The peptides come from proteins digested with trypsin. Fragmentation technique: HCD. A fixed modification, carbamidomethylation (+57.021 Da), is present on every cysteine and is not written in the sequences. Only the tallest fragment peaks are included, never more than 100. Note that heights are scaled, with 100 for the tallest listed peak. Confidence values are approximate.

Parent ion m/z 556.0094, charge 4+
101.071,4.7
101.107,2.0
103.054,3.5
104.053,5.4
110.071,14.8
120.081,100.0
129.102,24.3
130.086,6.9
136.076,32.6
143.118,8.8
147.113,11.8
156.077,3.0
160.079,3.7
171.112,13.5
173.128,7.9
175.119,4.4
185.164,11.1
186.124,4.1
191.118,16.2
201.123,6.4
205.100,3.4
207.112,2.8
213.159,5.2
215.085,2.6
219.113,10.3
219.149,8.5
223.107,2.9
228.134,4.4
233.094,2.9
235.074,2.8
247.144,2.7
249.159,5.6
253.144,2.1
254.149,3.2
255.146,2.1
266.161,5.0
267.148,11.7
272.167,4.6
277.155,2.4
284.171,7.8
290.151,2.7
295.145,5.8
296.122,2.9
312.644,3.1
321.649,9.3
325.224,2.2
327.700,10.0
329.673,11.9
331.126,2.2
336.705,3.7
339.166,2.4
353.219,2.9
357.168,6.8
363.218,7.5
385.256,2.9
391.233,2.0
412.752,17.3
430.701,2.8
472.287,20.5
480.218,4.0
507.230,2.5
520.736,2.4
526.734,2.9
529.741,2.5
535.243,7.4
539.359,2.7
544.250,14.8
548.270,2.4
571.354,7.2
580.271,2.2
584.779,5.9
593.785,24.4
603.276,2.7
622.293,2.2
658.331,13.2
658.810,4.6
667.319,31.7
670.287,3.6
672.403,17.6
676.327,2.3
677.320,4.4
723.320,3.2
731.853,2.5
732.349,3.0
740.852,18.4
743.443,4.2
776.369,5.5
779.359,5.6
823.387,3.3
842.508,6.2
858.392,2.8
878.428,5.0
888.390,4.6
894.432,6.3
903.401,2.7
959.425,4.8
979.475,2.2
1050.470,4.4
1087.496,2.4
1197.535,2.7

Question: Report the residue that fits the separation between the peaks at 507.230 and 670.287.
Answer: The distance between the peaks is 163.057, which fits the residue mass of tyrosine (Y), 163.063.

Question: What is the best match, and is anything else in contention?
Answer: GKM[Oxidation]SSYAFFVQTCREEHK [99%]

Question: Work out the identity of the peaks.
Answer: 120.081 -> imm F, 136.076 -> imm Y, 667.319 -> y10++, 593.785 -> y9++, 129.102 -> y1-H2O, 740.852 -> y11++, 191.118 -> AF-CO internal, 110.071 -> imm H, 544.250 -> y8++, 147.113 -> y1, 267.148 -> y2-NH3, 219.113 -> AF internal, 219.149 -> FV-CO internal, 284.171 -> y2, 535.243 -> y8-H2O++, 130.086 -> y1-NH3, 584.779 -> y9-H2O++, 295.145 -> FF internal, 776.369 -> y12++, 104.053 -> imm M, 266.161 -> y2-H2O, 959.425 -> y7, 101.071 -> imm Q, 888.390 -> b8, 658.810 -> y10-NH3++, 228.134 -> VQ internal, 677.320 -> b7-CH4SO, 186.124 -> b2, 480.218 -> y7++, 670.287 -> b6, 723.320 -> b7-H2O, 732.349 -> y11-NH3++, 858.392 -> y6, 235.074 -> M[Oxidation]S internal, 207.112 -> y3++, 247.144 -> FV internal, 507.230 -> b5, 731.853 -> y11-H2O++, 1087.496 -> y8, 101.107 -> imm K